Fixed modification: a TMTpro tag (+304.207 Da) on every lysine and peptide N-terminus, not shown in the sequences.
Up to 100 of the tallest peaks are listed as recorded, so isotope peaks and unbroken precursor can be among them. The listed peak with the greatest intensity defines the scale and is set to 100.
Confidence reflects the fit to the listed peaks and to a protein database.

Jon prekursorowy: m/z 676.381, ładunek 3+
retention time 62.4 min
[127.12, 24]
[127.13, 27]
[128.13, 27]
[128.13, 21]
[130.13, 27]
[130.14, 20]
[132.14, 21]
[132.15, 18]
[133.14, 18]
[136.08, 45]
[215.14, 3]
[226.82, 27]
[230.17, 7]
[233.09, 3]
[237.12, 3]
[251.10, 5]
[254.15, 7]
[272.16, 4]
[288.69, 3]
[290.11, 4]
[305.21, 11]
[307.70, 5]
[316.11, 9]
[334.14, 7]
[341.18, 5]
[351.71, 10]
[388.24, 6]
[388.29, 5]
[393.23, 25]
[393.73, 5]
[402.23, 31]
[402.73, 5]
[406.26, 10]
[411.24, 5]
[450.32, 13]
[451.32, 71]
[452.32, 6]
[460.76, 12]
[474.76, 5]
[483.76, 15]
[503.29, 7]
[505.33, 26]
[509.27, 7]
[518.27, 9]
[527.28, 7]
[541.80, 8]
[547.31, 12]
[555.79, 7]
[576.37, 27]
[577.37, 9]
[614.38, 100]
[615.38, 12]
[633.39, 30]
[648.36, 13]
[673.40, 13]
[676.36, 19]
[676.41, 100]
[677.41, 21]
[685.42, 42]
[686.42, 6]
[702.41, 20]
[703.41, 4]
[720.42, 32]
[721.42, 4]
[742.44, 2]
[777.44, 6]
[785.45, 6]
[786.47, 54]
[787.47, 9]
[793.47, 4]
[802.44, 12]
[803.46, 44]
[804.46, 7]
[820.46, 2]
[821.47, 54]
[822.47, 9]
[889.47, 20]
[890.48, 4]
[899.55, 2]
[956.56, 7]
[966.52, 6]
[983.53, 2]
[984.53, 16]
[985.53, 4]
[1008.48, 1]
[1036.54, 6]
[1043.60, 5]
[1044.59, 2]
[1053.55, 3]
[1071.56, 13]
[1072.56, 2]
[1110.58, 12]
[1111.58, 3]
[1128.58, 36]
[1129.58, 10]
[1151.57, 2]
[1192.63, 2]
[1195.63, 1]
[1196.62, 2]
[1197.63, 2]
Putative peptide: TVAGSTYSGITAYK
Match probability: 0.99
PTMs: only the fixed ones
Molecular formula: C79[13C]14H149N17[15N]4O28
Calculated monoisotopic mass: 2026.1232 Da
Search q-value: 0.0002
Protein's organism: Bdellovibrio bacteriovorus
Precursor neutral mass: 2026.121 Da
Residues the ladder does not order: none
Fragment ions: reporter 127.12 | reporter 127.13 | reporter 128.13 | reporter 128.13 | reporter 130.13 | reporter 130.14 | reporter 132.14 | reporter 132.15 | reporter 133.14 | Y immonium 136.08 | internal-IT 215.14 | internal-YS-H2O 233.09 | internal-YS 251.10 | internal-GIT-H2O 254.15 | internal-GIT 272.16 | intact tag 305.21 | y2++ 307.70 | b1 406.26 | y1 451.32 | y1 13C 452.32 | b2 505.33 | b3 576.37 | b3 13C 577.37 | y2 614.38 | y2 13C 615.38 | b4 633.39 | y3 685.42 | y3 13C 686.42 | b5-H2O 702.41 | b5-H2O 13C 703.41 | b5 720.42 | b5 13C 721.42 | y4 786.47 | y4 13C 787.47 | a6 793.47 | y13-H2O++ 802.44 | b6-H2O 803.46 | b6-H2O 13C 804.46 | b6 821.47 | b6 13C 822.47 | y5 899.55 | b7-H2O 966.52 | b7 984.53 | b7 13C 985.53 | y7 1043.60 | y7 13C 1044.59 | b8-H2O 1053.55 | b8 1071.56 | b8 13C 1072.56 | b9-H2O 1110.58 | b9-H2O 13C 1111.58 | b9 1128.58 | b9 13C 1129.58

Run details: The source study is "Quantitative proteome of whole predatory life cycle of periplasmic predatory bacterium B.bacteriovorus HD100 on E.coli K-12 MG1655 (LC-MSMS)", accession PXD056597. The sample derives from Bdellovibrio bacteriovorus HD100. Sample details: strain: HD100 and K-12 MG1655; material: cell pellet; genotype: wild type; medium: Ca/HEPES buffer. For digestion, trypsin was used. Acquisition was done on Orbitrap Fusion Lumos.